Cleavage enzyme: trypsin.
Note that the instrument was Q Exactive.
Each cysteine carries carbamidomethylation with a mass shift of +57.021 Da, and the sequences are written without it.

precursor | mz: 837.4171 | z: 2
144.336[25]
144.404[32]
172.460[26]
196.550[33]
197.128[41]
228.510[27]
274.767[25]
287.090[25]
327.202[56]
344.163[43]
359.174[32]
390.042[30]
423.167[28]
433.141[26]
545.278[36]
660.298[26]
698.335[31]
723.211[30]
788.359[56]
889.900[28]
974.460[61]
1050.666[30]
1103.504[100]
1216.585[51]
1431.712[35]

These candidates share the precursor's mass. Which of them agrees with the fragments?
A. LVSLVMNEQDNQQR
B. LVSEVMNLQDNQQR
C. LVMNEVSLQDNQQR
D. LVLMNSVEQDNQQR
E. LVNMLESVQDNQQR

E; LVNMLESVQDNQQR.

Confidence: very strong
Assignments: 1103.50 y9, 974.46 y8, 788.36 y6, 327.20 b3, 1216.59 y10, 545.28 y4, 359.17 NML internal, 660.30 y5